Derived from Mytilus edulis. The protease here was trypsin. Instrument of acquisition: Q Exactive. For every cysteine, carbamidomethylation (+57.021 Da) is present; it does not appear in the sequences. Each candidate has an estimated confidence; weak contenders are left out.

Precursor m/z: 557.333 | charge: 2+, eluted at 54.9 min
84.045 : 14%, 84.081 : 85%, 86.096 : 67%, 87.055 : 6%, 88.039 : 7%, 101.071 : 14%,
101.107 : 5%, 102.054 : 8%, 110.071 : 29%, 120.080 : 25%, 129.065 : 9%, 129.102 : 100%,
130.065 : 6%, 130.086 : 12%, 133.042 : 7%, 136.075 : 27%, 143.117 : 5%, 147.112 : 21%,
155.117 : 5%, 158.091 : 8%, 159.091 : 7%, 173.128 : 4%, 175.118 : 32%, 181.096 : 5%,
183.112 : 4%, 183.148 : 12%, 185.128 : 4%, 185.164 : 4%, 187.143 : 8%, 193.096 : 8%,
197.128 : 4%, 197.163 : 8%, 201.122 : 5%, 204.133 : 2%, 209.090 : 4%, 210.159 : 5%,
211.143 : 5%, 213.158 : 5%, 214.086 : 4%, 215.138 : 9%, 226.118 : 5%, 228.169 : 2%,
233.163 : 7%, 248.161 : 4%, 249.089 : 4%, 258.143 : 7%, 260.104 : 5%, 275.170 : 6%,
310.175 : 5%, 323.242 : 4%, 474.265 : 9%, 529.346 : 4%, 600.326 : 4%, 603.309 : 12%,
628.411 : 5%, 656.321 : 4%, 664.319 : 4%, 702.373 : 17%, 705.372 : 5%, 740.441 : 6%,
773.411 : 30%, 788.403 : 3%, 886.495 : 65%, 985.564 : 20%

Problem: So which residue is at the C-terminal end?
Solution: R = arginine.

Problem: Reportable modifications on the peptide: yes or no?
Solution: None to report.

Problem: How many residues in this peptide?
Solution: 10 residues.

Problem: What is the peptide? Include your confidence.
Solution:
1. KVLAVEALDR: 99%

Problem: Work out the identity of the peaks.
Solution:
Imm-E-H2O	84.045
Imm-K-NH3	84.081
Imm-L/I	86.096
Imm-D	88.039
a1	101.107
Imm-E	102.054
y1-NH3	158.091
y1	175.118
b2-H2O	210.159
b2-NH3	211.143
b2	228.169
b3-H2O	323.242
y4	474.265
y5	603.309
y6	702.373
y7	773.411
y8	886.495
y9	985.564

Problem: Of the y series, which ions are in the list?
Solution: y1, y4, y5, y6, y7, y8 and y9.

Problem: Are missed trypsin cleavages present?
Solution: The peptide has 1, after K1.

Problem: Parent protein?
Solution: Methyltransferase FkbM domain-containing protein (MEDL_57138, A0A8S3URS7), residues 157 to 166.